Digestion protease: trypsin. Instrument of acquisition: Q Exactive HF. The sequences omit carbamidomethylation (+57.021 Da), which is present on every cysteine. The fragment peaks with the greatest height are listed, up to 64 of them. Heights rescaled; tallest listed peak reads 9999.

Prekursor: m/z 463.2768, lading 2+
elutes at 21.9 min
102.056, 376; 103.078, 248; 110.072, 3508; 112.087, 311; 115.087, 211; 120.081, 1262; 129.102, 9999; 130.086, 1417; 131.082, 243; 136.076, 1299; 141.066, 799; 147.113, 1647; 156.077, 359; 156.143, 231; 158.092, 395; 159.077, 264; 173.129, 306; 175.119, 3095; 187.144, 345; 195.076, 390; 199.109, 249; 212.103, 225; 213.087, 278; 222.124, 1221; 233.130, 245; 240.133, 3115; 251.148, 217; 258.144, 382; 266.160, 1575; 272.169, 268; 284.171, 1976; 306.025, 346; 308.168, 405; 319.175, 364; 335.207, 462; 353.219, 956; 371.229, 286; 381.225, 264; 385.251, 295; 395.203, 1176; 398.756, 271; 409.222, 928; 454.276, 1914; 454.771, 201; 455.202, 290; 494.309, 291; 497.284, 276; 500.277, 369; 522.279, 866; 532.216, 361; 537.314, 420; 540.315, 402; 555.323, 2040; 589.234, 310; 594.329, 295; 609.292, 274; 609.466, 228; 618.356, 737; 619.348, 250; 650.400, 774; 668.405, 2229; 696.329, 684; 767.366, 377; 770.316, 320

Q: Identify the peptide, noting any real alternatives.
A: EKLTGLHK
Confidence: almost certain

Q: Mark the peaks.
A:
a1: 102.056
imm. H: 110.072
y1-18: 129.102
y1-17: 130.086
y1: 147.113
b2-18: 240.133
b2: 258.144
y2-18: 266.160
y2: 284.171
int GLH: 308.168
b3-18: 353.219
b3: 371.229
y7^2: 398.756
int TGLH: 409.222
y4: 454.276
y5-18: 537.314
y5: 555.323
y6-18: 650.400
y6: 668.405